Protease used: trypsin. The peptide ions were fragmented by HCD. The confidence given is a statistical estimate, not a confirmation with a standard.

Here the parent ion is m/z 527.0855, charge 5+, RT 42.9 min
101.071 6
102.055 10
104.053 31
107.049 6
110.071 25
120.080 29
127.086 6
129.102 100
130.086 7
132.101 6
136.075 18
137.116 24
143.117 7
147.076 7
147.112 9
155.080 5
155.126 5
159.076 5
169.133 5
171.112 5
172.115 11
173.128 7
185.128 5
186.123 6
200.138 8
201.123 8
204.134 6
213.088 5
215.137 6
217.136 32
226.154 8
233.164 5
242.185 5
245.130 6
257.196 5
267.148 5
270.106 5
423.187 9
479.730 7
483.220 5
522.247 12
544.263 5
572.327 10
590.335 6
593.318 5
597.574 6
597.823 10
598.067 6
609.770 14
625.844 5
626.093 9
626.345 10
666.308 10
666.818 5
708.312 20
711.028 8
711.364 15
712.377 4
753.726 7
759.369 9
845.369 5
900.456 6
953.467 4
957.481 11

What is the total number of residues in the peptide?
Residue count: 24.

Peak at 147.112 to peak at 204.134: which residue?
The separation is 57.022, consistent with glycine (G) at residue mass 57.021.

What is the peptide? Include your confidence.
MLKKPKFELGKLMELHGEGSSSGK, 99%

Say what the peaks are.
147.112 is y1 +K, 204.134 is y2 +G, 522.247 is y6, 708.312 is y8 +GE, 845.369 is y9 +H, 423.187 is y9^2, 479.730 is y10^2 +L, 609.770 is y12^2 +ME, 666.308 is y13^2 +L, 953.467 is y18^2, 711.028 is y20^3 +PK, 753.726 is y21^3 +K, 245.130 is b2 +ML, 129.102 is y1-H2O, 130.086 is y1-NH3, 186.123 is y2-H2O, 217.136 is a2, 102.055 is E immonium, 104.053 is M immonium, 110.071 is H immonium, 120.080 is F immonium, 711.364 is y20^3 M+1

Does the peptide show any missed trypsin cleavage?
Missed sites: 3, after K3, K6 and K11.

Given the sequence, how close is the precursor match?
The computed m/z is 527.0858; the error is therefore -0.5 ppm.